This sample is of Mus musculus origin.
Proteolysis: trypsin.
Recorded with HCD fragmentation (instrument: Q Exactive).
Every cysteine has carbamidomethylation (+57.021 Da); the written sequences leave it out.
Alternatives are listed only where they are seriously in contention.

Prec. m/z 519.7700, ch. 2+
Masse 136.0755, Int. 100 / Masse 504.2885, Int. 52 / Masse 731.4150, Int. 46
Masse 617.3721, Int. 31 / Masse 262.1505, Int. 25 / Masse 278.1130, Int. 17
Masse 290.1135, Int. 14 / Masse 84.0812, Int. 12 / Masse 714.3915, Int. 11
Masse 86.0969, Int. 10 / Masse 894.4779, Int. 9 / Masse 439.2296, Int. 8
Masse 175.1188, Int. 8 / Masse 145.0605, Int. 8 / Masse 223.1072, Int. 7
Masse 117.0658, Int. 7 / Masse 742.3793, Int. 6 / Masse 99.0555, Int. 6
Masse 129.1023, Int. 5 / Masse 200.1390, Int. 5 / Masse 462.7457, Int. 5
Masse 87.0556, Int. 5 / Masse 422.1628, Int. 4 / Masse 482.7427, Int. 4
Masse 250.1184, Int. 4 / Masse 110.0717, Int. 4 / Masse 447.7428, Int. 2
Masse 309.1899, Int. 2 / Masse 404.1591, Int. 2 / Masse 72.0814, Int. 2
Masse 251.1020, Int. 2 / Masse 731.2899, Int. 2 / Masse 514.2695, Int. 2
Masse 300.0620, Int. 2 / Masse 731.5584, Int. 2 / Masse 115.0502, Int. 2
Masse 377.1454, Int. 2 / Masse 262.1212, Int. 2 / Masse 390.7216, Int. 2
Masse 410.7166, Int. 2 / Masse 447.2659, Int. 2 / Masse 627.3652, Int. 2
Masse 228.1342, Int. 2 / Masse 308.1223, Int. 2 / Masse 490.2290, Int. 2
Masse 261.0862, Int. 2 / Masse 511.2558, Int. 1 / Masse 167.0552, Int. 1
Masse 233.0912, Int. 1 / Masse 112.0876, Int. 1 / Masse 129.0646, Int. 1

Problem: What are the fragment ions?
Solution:
175.1188,y(1) +R
262.1505,y(2) +S
504.2885,y(3) +K[+114.0429]
617.3721,y(4) +I
309.1899,y(4) 2+
731.4150,y(5) +N
894.4779,y(6) +Y
447.7428,y(6) 2+
145.0605,b(2) +GS
308.1223,b(3) +Y
422.1628,b(4) +N
714.3915,y(5)-NH3
439.2296,y(6)-NH3 2+
482.7427,y(7)-NH3 2+
290.1135,b(3)-H2O
404.1591,b(4)-H2O
117.0658,a(2)
511.2558,precursor-NH3 2+
200.1390,internal-NI-CO
223.1072,internal-SY-CO
228.1342,internal-NI
233.0912,internal-SY-H2O
250.1184,internal-YN-CO
251.1020,internal-SY
278.1130,internal-YN
86.0969,imm(L/I)
87.0556,imm(N)
112.0876,imm(R-NH3)
136.0755,imm(Y)

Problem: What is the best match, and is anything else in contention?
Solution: GSYNIK[+114.0429]SR
Estimated confidence: very strong, 99%
Lower-ranked matches: n/a

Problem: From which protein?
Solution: Rho GDP-dissociation inhibitor 1 (Arhgdia, Q99PT1), residues 173 to 180.

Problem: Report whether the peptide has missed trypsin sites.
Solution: No site was missed.

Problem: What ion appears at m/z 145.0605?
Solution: For m/z 145.0605, the assignment is b(2): the first 2 residues (GS), charge 1+.